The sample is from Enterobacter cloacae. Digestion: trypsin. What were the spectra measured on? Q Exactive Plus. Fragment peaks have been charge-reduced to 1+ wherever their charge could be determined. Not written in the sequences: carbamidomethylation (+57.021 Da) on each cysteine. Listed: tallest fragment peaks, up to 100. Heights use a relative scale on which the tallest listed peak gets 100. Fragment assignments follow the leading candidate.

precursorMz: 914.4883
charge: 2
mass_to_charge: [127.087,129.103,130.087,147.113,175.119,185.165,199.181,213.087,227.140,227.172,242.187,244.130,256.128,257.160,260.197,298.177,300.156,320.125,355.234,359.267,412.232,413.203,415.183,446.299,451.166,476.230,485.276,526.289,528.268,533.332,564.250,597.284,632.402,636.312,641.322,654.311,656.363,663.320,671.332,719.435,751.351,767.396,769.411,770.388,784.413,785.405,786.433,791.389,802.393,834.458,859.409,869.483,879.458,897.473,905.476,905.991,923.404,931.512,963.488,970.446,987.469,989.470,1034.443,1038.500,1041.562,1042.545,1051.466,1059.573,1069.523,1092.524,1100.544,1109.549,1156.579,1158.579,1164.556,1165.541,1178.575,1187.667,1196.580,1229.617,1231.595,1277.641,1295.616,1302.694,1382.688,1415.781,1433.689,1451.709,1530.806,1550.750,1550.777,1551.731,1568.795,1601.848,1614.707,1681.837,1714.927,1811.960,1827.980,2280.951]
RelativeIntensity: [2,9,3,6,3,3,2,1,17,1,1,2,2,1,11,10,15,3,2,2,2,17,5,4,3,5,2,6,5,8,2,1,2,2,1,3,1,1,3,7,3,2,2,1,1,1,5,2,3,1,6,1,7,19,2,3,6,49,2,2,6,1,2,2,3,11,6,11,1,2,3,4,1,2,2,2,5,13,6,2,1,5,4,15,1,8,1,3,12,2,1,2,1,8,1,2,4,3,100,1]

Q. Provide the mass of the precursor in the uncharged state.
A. M = (m/z − 1.00728) × 2 = 1826.962 Da.

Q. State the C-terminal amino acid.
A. Lysine, K.

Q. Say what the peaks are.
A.
129.103  y(1)-18
130.087  y(1)-17
147.113  y(1)
213.087  internal-PD
227.140  b(2)
242.187  y(2)-18
244.130  internal-DK
257.160  internal-KQ
260.197  y(2)
298.177  b(3)
300.156  internal-IAD
359.267  y(3)
413.203  b(4)
415.183  internal-ADLD
446.299  y(4)
485.276  internal-LDKQ
526.289  b(5)
533.332  y(5)
632.402  y(6)
641.322  b(6)
719.435  y(7)
769.411  b(7)
834.458  y(8)
869.483  a(8)
879.458  b(8)-18
897.473  b(8)
905.476  p-18^2
905.991  p-18^2 isotope
931.512  y(9)
1041.562  y(10)-18
1042.545  y(10)-17
1059.573  y(10)
1092.524  b(10)-17
1109.549  b(10)
1178.575  b(11)-18
1187.667  y(11)
1196.580  b(11)
1277.641  b(12)-18
1302.694  y(12)
1382.688  b(13)
1415.781  y(13)
1451.709  b(14)-18
1530.806  y(14)
1550.777  b(15)-18
1568.795  b(15)
1601.848  y(15)
1714.927  y(16)
1827.980  p

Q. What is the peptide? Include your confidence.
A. [Acetyl]-AIADLDKQPDSVSSVLK - 99%

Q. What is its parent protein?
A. HTH-type transcriptional regulator KdgR (TUM16652_23670, A0ABD0BU97), residues 2 to 18; number of other genes with the same peptide: 6.

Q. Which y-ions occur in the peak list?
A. y1, y2, y3, y4, y5, y6, y7, y8, y9, y10, y11, y12, y13, y14, y15 and y16.